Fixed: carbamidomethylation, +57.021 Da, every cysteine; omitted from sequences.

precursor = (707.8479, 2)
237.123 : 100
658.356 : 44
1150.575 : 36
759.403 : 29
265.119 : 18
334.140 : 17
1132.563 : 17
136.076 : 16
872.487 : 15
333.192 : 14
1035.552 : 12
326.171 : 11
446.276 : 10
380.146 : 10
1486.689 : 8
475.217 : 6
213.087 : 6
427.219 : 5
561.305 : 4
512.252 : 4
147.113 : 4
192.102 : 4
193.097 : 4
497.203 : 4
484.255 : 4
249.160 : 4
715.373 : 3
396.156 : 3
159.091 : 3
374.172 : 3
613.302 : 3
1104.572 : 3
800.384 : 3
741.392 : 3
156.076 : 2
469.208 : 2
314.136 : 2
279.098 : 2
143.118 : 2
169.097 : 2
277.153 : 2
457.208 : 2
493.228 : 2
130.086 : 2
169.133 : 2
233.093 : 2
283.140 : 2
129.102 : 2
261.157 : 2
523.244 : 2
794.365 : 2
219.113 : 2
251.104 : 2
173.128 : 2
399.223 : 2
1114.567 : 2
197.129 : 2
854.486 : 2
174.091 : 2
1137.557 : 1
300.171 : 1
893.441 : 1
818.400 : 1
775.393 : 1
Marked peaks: 237.12 (a2); 658.36 (y5); 1150.58 (y9); 759.40 (y6); 265.12 (b2); 1132.56 (y9-H2O); 136.08 (imm Y); 872.49 (y7); 333.19 (y2); 1035.55 (y8); 326.17 (internal-PDL); 446.28 (y3); 380.15 (b3); 213.09 (internal-PD); 427.22 (internal-LTPD); 561.31 (y4); 512.25 (internal-PDLW); 147.11 (y1); 249.16 (internal-YL-CO); 159.09 (imm W); 741.39 (y6-H2O); 314.14 (internal-TPD); 279.10 (internal-YS(fo)); 277.15 (internal-YL); 493.23 (internal-S(fo)YLT); 130.09 (y1-NH3); 129.10 (y1-H2O); 251.10 (internal-YS(fo)-CO); 300.17 (internal-LW)
Proposed peptides:
  TYS(fo)YLTPDLWK (0.90)
Calculated mass: 1413.6816 Da; Mass error: -0.3 ppm; Explained intensity: 79%; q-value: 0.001; From protein: Small ribosomal subunit protein uS5 (Rps2, P25444); Location: 247-257; Species: Mus musculus; Neutral mass: 1413.681 Da

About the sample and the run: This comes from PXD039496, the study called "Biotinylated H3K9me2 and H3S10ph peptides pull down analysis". The sample was obtained from Mus musculus. Recorded for this sample: strain: EGFP-SSC cell line; material: spermatogonial stem cell lysate; treatment: H3K9me2 peptide bait; time: 48 h differentiation co-culture; extract: biotin-streptavidin peptide pull-down, on-bead digest. Protein cleavage by trypsin. Measurements were performed with Orbitrap Fusion Lumos as the instrument. Fragment peaks have been charge-reduced to 1+ wherever their charge could be determined.